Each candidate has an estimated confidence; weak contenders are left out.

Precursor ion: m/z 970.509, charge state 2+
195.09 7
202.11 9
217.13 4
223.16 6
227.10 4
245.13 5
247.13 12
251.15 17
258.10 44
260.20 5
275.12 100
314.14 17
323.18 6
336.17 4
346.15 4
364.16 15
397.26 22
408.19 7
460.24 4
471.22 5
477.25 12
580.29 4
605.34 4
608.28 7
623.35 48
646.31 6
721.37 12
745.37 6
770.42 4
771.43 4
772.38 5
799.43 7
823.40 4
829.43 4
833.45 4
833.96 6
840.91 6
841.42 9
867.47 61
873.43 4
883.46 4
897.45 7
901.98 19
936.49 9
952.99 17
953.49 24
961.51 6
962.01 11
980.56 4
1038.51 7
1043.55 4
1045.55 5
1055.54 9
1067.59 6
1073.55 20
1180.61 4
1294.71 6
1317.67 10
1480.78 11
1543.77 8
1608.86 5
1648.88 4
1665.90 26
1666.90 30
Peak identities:
260.20  y2
397.26  y3
623.35  y5
770.42  y6
867.47  y7
980.56  y8
1067.59  y9
1294.71  y11
1480.78  y13
1608.86  y14
1665.90  y15
833.45  y15++
901.98  y16++
275.12  b2
460.24  b4
646.31  b6
745.37  b7
873.43  b8
1073.55  b10
1317.67  b12
1543.77  b14
772.38  b14++
840.91  b15++
897.45  b16++
605.34  y5-H2O
1648.88  y15-NH3
314.14  b3-H2O
1055.54  b10-H2O
247.13  a2
1045.55  a10
961.51  p-H2O++
195.09  int HG
217.13  int PF-CO
223.16  int HL-CO
227.10  int PE
245.13  int PF
251.15  int HL
323.18  int HGK
346.15  int PEH-H2O
364.16  int PEH
471.22  int PFPE
477.25  int PEHL
608.28  int PFPEH
721.37  int PFPEHL
771.43  y6 isotope
833.96  y15++ isotope
841.42  b15++ isotope
962.01  p-H2O++ isotope
1666.90  y15 isotope
Proposed sequence: HHGKGEVQSIPFPEHLK (99%)
Elemental formula: C88H134N26O24
Calculated mass: 1939.0064 Da
Protein match: ADP-L-glycero-D-manno-heptose-6-epimerase (hldD, B6EPB6)
Protein positions: 258-274
Taxon: Aliivibrio salmonicida
Observed mass: 1939.003 Da
Stretches of unproven order: G5-E6, P13-E14

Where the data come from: Sample species: Aliivibrio salmonicida LFI1238. The protein sample was treated with trypsin for digestion. Measured on Q Exactive (HCD).